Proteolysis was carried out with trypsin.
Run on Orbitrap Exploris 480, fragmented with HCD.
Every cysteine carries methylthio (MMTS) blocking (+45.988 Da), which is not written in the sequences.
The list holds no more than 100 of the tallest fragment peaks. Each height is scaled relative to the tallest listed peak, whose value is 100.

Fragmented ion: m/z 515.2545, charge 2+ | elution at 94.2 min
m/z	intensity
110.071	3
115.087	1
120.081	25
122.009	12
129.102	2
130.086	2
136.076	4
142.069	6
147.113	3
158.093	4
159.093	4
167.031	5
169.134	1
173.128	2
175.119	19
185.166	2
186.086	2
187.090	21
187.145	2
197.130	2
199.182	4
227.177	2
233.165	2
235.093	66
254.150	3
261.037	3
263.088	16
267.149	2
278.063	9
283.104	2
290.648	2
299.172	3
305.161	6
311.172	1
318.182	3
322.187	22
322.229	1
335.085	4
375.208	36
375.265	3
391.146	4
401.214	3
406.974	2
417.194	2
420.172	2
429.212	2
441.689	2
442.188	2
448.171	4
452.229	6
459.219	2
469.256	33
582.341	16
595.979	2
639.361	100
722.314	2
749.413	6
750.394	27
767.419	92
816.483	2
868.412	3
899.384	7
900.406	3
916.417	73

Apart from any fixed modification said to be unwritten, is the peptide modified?
None to report.

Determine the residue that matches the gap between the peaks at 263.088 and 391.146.
The gap is 128.058, which matches glutamine (Q), residue mass 128.059.

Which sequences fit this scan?
1. LCQGLFFR | confident, 99%

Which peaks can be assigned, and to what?
120.08 F immonium | 158.09 y(1)-NH3 | 175.12 y(1) | 186.09 int(QG) | 235.09 a(2) | 263.09 b(2) | 278.06 int(CQ) | 299.17 int(QGL) | 305.16 y(2)-NH3 | 318.18 int(GLF) | 322.19 y(2) | 335.09 int(CQG) | 391.15 b(3) | 420.17 a(4) | 448.17 b(4) | 452.23 y(3)-NH3 | 469.26 y(3) | 582.34 y(4) | 639.36 y(5) | 750.39 y(6)-NH3 | 767.42 y(6) | 899.38 y(7)-NH3 | 916.42 y(7)

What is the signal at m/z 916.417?
m/z 916.417 represents y(7), namely the last 7 residues (CQGLFFR), charge 1+.

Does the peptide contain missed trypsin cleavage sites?
No, none.